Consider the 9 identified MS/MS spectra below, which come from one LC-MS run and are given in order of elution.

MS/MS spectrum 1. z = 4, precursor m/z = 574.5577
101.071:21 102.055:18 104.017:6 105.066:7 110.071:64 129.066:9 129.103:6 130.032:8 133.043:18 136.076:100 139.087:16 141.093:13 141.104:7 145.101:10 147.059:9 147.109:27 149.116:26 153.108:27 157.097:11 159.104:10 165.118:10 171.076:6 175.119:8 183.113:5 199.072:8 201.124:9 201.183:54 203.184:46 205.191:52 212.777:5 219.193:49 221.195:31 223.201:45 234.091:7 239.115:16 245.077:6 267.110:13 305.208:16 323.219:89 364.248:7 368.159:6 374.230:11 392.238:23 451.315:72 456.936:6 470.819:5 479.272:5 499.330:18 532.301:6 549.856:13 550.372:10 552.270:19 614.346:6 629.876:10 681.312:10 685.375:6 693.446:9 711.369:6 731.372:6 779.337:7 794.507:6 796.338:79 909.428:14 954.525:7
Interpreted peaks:
101.071  immonium Q
102.055  immonium E
133.043  immonium C(cam)
305.208  whole tag
364.248  a1
392.238  b1
451.315  y1
470.819  y3^2
499.330  y4^2
549.856  y5^2
552.270  b2
681.312  b3
796.338  b4
909.428  b5
Likeliest peptide: [iTRAQ8plex]-SC[Carbamidomethyl]EDIQC[Carbamidomethyl]TGGK[iTRAQ8plex]K[iTRAQ8plex]
ID confidence: 99%
Modifications: an iTRAQ 8-plex tag on the N-terminus, carbamidomethylation on C2, carbamidomethylation on C7, an iTRAQ 8-plex tag on K11 and an iTRAQ 8-plex tag on K12
Calculated monoisotopic mass: 2294.2127 Da

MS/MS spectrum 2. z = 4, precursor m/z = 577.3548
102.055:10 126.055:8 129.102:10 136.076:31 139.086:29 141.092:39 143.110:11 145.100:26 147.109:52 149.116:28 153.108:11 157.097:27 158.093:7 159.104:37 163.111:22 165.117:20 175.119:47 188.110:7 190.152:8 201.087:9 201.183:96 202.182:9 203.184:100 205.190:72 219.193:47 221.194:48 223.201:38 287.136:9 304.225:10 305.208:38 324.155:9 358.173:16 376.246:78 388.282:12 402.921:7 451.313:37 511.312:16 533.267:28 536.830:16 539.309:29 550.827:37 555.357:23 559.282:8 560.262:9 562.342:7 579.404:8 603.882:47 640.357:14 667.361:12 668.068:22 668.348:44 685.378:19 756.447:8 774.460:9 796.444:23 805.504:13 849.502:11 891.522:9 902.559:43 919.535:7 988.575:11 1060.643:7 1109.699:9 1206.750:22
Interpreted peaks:
102.055  immonium E
136.076  immonium Y
305.208  whole tag
324.155  int PPE
376.246  b1
402.921  y5^3
451.313  y1
511.312  a2
539.309  b2
550.827  b4^2
555.357  y4^2
603.882  y5^2
640.357  a3
668.348  b3
756.447  int EK[iTRAQ8plex]PP
919.535  b8-18^2
1109.699  y4
1206.750  y5
Likeliest peptide: [iTRAQ8plex]-AYEK[iTRAQ8plex]PPEK[iTRAQ8plex]K[iTRAQ8plex]
ID confidence: 99%
Modifications: an iTRAQ 8-plex tag on the N-terminus, an iTRAQ 8-plex tag on K4, an iTRAQ 8-plex tag on K8 and an iTRAQ 8-plex tag on K9
Calculated monoisotopic mass: 2305.4080 Da

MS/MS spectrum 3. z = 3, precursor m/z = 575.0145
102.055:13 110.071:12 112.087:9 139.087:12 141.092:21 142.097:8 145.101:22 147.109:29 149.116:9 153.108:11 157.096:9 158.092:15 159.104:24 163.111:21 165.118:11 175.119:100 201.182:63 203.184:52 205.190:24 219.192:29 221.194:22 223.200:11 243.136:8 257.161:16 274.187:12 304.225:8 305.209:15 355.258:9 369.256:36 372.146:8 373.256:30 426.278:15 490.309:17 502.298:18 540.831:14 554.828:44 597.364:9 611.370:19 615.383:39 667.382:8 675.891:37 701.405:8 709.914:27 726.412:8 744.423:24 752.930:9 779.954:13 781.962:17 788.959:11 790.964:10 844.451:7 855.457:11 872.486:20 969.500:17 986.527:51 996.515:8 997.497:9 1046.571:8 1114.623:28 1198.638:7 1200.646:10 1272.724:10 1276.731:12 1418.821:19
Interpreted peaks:
102.055  immonium E
112.087  immonium R-17
158.092  y1-17
175.119  y1
243.136  y4-17^2
257.161  y2-17
274.187  y2
369.256  b1^2
373.256  y3
426.278  b2^2
490.309  b3^2
502.298  y4
554.828  b4^2
597.364  y5-18
611.370  b5^2
615.383  y5
667.382  b6-17^2
675.891  b6^2
726.412  y6-18
744.423  y6
855.457  y7-17
872.486  y7
969.500  y8-17
986.527  y8
Likeliest peptide: [iTRAQ8plex]-K[iTRAQ8plex]NQELEVVR
ID confidence: 99%
Modifications: an iTRAQ 8-plex tag on the N-terminus and an iTRAQ 8-plex tag on K1
Calculated monoisotopic mass: 1722.0249 Da

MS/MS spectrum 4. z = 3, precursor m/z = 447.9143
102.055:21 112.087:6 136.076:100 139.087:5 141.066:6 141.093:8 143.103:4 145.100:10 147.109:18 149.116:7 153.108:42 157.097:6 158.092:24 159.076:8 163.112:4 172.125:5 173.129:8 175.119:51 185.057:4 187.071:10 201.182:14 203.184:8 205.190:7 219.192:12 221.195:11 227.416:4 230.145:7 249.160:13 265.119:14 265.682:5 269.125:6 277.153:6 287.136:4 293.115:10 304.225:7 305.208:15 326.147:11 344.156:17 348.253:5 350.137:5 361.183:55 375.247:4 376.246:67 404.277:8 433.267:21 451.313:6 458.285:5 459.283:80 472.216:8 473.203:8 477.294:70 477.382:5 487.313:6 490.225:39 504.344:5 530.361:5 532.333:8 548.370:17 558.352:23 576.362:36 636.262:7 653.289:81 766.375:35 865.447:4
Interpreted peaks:
102.055  immonium E
112.087  immonium R-17
136.076  immonium Y
158.092  y1-17
159.076  int EG-28
175.119  y1
187.071  int EG
249.160  int IY-28
265.119  int YE-28
277.153  int IY
287.136  y2-17
293.115  int YE
344.156  y3-17
348.253  a1
350.137  int YEG
361.183  y3
376.246  b1
459.283  b2-18
472.216  y4-18
473.203  y4-17
477.294  b2
490.225  y4
548.370  a3
558.352  b3-18
576.362  b3
636.262  y5-17
653.289  y5
766.375  y6
865.447  y7
Likeliest peptide: [iTRAQ8plex]-ATVIYEGER
ID confidence: 99%
Modifications: an iTRAQ 8-plex tag on the N-terminus
Calculated monoisotopic mass: 1340.7243 Da

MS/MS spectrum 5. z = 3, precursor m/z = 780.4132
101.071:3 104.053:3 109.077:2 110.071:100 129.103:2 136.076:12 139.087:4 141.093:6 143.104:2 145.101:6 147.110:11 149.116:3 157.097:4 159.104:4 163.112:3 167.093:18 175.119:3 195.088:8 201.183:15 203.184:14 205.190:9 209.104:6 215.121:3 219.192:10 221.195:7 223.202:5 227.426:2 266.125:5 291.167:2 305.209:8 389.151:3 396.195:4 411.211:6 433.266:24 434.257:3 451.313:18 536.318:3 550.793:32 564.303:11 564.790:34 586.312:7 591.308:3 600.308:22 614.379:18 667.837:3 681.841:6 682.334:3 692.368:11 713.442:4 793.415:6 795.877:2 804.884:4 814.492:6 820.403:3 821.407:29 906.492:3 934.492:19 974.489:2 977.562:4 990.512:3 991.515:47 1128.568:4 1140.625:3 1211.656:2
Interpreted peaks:
101.071  immonium Q
104.053  immonium M
110.071  immonium H
136.076  immonium Y
167.093  int GH-28
195.088  int GH
209.104  int HA
266.125  int GHA
305.209  whole tag
433.266  b1
451.313  y1
536.318  a2
564.303  b2
564.790  b7^2
591.308  b8-18^2
600.308  b8^2
614.379  y2
681.841  b9^2
692.368  b3
713.442  y3
793.415  a4
804.884  b11-18^2
814.492  y4
821.407  b4
906.492  a5
934.492  b5
974.489  b6-17
977.562  y5
991.515  b6
1128.568  b7
1140.625  y6
1211.656  y7
Likeliest peptide: [iTRAQ8plex]-QMQEIGHAYYTVYK[iTRAQ8plex]
ID confidence: 99%
Modifications: an iTRAQ 8-plex tag on the N-terminus and an iTRAQ 8-plex tag on K14
Calculated monoisotopic mass: 2338.2241 Da

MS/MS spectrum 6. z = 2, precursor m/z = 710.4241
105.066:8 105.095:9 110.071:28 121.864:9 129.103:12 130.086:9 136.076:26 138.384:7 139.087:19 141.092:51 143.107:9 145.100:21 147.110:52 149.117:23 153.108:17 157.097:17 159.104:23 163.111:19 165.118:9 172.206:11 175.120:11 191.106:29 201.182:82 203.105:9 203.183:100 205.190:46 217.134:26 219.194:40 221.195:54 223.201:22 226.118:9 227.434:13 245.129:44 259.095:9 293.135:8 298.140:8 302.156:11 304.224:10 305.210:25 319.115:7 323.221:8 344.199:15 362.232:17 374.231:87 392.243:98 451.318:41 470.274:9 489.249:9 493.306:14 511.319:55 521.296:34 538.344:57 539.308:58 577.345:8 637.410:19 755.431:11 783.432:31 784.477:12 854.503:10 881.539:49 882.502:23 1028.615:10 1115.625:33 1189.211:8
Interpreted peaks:
305.210  whole tag
392.243  b1
451.318  y1
511.319  a2
521.296  b2-18
538.344  y2
539.308  b2
637.410  y3
783.432  b4
784.477  y4
854.503  a5
881.539  y5
882.502  b5
1028.615  y6
Likeliest peptide: [iTRAQ8plex]-SFPFVSK[iTRAQ8plex]
ID confidence: 99%
Modifications: an iTRAQ 8-plex tag on the N-terminus and an iTRAQ 8-plex tag on K7
Calculated monoisotopic mass: 1418.8383 Da

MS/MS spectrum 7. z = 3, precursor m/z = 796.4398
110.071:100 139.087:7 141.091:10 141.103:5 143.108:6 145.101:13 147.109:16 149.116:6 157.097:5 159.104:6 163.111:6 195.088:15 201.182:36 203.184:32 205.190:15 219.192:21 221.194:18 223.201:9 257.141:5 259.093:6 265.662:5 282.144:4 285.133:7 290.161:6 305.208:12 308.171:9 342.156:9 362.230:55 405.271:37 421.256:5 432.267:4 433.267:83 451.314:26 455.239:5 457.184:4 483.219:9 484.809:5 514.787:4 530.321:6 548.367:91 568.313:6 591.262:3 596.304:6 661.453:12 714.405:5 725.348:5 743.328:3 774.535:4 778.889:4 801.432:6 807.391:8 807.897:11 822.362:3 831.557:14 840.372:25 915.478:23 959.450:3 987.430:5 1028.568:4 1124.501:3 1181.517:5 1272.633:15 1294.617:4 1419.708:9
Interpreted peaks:
110.071  immonium H
195.088  int HG
257.141  int FH-28
282.144  int PPS
285.133  int FH
305.208  whole tag
308.171  int HGL
342.156  int FHG
362.230  b1
405.271  a2
421.256  int HGLL
433.267  b2
451.314  y1
455.239  int FHGL
483.219  int PPSSN
484.809  y6^2
530.321  b3
548.367  y2
596.304  int PPSSNI
661.453  y3
714.405  b5
774.535  y4
778.889  b12^2
801.432  b6
807.391  b13^2
807.897  b13^2 M+1
831.557  y5
915.478  b7
1028.568  b8
1272.633  b10
1419.708  b11
Likeliest peptide: [iTRAQ8plex]-GAPPSSNIEDFHGLLPK[iTRAQ8plex]
ID confidence: 99%
Modifications: an iTRAQ 8-plex tag on the N-terminus and an iTRAQ 8-plex tag on K17
Calculated monoisotopic mass: 2386.3106 Da

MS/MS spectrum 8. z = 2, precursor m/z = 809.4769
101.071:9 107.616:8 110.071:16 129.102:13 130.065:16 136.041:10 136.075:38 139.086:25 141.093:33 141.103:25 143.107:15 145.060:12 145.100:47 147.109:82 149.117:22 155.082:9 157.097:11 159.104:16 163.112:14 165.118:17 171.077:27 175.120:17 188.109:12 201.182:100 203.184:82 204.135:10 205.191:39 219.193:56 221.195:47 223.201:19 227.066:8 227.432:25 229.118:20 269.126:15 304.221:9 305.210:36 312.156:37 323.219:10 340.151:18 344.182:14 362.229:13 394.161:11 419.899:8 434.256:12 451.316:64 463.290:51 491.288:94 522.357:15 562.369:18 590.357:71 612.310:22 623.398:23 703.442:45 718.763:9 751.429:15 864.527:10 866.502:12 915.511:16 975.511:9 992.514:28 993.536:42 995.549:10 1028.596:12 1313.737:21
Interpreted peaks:
136.075  immonium Y
305.210  whole tag
394.161  int YET
451.316  y1
463.290  a1
491.288  b1
522.357  y2
562.369  a2
590.357  b2
623.398  y3
703.442  b3
866.502  b4
915.511  y5
995.549  b5
1028.596  y6
Likeliest peptide: [iTRAQ8plex]-WVLYETAK[iTRAQ8plex]
ID confidence: 99%
Modifications: an iTRAQ 8-plex tag on the N-terminus and an iTRAQ 8-plex tag on K8
Calculated monoisotopic mass: 1616.9388 Da

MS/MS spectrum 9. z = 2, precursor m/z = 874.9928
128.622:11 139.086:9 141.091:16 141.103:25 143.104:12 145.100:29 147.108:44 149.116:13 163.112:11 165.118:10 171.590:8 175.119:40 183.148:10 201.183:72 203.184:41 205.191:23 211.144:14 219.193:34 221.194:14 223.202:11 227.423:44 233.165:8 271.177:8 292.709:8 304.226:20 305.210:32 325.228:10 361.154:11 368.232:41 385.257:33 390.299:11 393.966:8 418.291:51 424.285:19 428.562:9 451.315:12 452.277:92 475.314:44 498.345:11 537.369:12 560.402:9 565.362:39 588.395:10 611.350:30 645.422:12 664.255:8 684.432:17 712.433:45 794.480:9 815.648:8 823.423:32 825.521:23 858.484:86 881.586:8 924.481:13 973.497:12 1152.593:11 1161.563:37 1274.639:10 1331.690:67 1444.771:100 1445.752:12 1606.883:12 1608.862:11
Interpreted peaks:
175.119  y1
271.177  y2-17
305.210  whole tag
361.154  int TC[Carbamidomethyl]V
368.232  y3-17
385.257  y3
390.299  a1
418.291  b1
475.314  b2
498.345  y4
560.402  a3
588.395  b3
645.422  b4
858.484  y7
973.497  y8
1161.563  y10
1274.639  y11
1331.690  y12
Likeliest peptide: [iTRAQ8plex]-LGIGMDTC[Carbamidomethyl]VIPLR
ID confidence: 90%
Modifications: an iTRAQ 8-plex tag on the N-terminus and carbamidomethylation on C8
Calculated monoisotopic mass: 1747.9632 Da

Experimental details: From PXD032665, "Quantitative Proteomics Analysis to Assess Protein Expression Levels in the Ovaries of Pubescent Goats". Taxonomy: Capra hircus. The protein sample was treated with trypsin for digestion. Source instrument: Q Exactive HF.